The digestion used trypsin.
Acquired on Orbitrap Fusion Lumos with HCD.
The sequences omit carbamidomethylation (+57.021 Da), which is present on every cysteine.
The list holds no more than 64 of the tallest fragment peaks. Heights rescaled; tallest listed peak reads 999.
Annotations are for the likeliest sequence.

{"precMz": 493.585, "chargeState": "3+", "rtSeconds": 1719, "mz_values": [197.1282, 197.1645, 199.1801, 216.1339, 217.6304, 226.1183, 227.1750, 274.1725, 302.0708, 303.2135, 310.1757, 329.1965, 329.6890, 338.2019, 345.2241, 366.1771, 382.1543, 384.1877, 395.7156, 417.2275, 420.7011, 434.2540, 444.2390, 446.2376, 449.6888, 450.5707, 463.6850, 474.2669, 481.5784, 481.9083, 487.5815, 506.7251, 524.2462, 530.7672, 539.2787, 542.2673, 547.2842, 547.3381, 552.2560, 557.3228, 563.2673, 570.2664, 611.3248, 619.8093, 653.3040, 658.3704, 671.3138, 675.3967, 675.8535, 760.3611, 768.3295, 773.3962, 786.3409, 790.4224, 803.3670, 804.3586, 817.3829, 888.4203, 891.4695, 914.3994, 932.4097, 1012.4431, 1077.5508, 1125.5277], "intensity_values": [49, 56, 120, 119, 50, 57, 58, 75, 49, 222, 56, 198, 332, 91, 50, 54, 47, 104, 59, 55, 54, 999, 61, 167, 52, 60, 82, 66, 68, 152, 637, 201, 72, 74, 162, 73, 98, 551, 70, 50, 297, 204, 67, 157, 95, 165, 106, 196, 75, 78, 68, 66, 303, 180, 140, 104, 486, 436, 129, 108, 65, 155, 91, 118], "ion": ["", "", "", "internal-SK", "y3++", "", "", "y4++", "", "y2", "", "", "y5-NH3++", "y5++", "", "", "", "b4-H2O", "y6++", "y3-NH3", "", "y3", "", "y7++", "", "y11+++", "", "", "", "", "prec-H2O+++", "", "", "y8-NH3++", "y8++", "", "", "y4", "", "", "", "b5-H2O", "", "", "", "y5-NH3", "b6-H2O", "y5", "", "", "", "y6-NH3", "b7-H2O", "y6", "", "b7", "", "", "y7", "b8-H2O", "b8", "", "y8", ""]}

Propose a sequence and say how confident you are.
1) EGSKWTDQIMKR | 99%